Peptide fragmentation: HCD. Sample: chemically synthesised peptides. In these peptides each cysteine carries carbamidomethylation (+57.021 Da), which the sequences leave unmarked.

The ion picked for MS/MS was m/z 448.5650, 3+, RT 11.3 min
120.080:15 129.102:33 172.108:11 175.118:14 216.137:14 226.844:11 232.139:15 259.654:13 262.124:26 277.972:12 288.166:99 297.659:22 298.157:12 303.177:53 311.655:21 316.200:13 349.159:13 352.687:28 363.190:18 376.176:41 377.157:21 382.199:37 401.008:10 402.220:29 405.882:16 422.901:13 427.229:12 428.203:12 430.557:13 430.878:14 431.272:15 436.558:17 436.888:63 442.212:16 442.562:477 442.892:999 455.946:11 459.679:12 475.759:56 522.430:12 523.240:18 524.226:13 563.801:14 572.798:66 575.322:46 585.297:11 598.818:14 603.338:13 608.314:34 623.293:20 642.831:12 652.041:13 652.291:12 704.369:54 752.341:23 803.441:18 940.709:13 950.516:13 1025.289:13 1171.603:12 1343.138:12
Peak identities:
- imm. F, 120.080
- a2, 172.108
- y1, 175.118
- y4++, 216.137
- y2, 232.139
- y5++, 259.654
- b5-H2O++, 262.124
- y6++, 288.166
- y3, 303.177
- b6-H2O++, 311.655
- y7++, 352.687
- y10+++, 363.190
- b4-H2O, 376.176
- b4-NH3, 377.157
- y11+++, 382.199
- y8++, 402.220
- y4, 431.272
- precursor-H2O+++, 442.562
- precursor-NH3+++, 442.892
- y9++, 475.759
- b5-H2O, 523.240
- b5-NH3, 524.226
- y11-H2O++, 563.801
- y11++, 572.798
- y6, 575.322
- b12++, 585.297
- y12++, 608.314
- b6-NH3, 623.293
- y7, 704.369
- b7-NH3, 752.341
- y8, 803.441
- y9, 950.516
Peptide matches:
- QAGHFVEGSKAGR	99%
Precursor mass error: -0.8 ppm | Matched intensity: 84% | Backbone bonds with an ion: 12 of 12 | Measured neutral mass: 1342.673 Da | Stretches of unproven order: none